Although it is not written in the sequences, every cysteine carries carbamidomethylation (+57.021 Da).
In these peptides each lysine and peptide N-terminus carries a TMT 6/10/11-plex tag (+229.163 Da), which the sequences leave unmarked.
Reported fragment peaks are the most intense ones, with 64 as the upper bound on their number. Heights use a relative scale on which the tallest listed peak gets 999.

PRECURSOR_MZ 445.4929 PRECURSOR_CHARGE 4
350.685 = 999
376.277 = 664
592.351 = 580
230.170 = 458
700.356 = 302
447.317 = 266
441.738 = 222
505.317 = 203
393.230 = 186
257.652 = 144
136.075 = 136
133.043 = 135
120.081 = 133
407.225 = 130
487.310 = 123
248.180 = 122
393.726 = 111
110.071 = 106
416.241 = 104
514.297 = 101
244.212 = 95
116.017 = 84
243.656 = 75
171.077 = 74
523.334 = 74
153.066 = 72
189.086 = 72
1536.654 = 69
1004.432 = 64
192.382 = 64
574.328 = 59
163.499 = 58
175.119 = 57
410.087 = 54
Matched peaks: 376.28: y1, 505.32: y2, 592.35: y3, 514.30: b2, 257.65: b2²⁺, 700.36: b4, 350.69: b4²⁺, 407.23: b5²⁺, 487.31: y2-H2O, 110.07: Imm-H, 120.08: Imm-F, 133.04: Imm-C(cam), 230.17: tag ion
Proposed peptide: FHADICTLSEK, probability 99%
Elemental formula: C73[13C]8H129N17[15N]2O23S
Calculated mass: 1777.9439 Da
Mass error: -0.8 ppm
Intensity explained: 66%
Bonds covered: 6 of 10
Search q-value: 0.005
Source protein: Albumin (ALB, P02768)
Location: 533-543
Specificity: one end was not made by the enzyme

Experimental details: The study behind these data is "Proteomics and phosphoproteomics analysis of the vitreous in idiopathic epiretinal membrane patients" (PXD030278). The sample derives from Homo sapiens. Sample details: material: vitreous humor. Enzyme: trypsin. Run on Orbitrap Exploris 480, fragmented with HCD.